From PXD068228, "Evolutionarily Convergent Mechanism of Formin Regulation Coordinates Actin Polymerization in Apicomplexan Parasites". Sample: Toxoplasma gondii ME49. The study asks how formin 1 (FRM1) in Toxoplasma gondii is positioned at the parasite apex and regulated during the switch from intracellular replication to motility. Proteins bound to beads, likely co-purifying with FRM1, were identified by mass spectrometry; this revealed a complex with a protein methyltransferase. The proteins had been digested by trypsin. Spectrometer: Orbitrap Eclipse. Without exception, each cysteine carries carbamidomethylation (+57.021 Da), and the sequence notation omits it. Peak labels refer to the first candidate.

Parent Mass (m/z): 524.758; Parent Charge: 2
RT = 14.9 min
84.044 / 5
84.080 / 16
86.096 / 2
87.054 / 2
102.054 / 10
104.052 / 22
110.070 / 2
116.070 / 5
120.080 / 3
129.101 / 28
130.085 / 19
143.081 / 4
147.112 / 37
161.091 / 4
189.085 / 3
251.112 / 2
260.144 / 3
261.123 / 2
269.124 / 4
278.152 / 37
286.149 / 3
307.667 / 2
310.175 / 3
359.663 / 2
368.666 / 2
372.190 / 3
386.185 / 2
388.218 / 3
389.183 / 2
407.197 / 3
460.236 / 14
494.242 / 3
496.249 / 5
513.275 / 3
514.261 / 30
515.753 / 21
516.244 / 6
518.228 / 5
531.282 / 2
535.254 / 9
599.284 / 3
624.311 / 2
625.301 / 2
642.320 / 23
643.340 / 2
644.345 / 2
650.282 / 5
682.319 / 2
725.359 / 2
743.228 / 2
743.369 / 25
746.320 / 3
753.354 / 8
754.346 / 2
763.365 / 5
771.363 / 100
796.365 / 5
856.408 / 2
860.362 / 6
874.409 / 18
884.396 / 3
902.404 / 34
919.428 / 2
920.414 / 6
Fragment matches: imm. E-H2O (84.044); imm. K-NH3 (84.080); imm. L/I (86.096); a1 (102.054); imm. M (104.052); y1-H2O (129.101); y1-NH3 (130.085); y1 (147.112); y2-H2O (260.144); y2-NH3 (261.123); b2-NH3 (269.124); y2 (278.152); b2 (286.149); b6^2 (386.185); y3-H2O (389.183); y3 (407.197); y7^2 (460.236); b4-H2O (496.249); int(RLDQ) (513.275); b4 (514.261); prec-H2O^2 (515.753); prec-NH3^2 (516.244); y4-NH3 (518.228); y4 (535.254); b5-H2O (624.311); b5 (642.320); y5 (650.282); a6 (743.369); b6-H2O (753.354); y6 (763.365); b6 (771.363); a7 (874.409); b7-H2O (884.396); b7 (902.404)
Candidate: ERLDQEMK
Confidence: 0.99
Other candidates: none found
Formula: C42H73N13O16S
Calculated mass: 1047.5019 Da
Taxon: Toxoplasma gondii
Residues whose order the peaks leave open: none